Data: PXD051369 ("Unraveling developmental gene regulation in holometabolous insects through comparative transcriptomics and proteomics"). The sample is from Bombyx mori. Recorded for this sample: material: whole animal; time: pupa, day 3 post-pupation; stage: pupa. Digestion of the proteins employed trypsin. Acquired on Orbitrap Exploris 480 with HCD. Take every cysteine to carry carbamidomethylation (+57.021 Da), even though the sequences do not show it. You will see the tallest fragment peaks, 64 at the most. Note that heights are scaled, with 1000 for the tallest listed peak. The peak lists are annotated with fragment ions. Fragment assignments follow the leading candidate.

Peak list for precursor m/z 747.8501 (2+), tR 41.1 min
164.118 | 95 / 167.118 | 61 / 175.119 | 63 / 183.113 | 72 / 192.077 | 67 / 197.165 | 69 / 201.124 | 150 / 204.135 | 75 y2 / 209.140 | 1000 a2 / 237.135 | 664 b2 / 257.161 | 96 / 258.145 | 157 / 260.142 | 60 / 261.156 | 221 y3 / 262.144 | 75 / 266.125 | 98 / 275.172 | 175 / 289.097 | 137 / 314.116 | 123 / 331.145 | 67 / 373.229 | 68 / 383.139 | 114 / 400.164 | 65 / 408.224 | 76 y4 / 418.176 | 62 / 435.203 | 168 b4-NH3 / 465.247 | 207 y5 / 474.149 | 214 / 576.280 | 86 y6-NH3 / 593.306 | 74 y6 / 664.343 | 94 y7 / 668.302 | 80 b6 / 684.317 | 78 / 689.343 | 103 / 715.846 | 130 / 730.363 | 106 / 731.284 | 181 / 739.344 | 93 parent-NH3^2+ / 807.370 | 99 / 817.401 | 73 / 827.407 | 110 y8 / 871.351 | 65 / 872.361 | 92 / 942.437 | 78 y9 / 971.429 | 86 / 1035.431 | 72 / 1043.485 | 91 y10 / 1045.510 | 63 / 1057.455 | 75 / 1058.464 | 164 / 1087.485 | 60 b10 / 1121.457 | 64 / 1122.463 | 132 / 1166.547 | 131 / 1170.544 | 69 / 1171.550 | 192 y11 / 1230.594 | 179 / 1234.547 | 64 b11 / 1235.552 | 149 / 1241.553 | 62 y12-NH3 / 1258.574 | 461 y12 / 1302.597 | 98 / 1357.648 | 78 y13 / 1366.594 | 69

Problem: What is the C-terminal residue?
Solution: Lysine, K.

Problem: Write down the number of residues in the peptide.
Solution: It has 14 residues.

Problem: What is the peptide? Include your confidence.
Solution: HVSQTDYAQGFGGK - 99%

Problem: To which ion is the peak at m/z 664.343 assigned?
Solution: m/z 664.343: y7, the last 7 residues (AQGFGGK), charge 1+.

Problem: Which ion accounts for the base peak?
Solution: Ion: a2. m/z: 209.140. Corresponds to the first 2 residues (HV), charge 1+, minus CO.

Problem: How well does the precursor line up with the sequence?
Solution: The calculated m/z equals 747.8522; accordingly, the error equals -2.8 ppm.

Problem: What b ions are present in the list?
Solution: b2, b6, b10 and b11.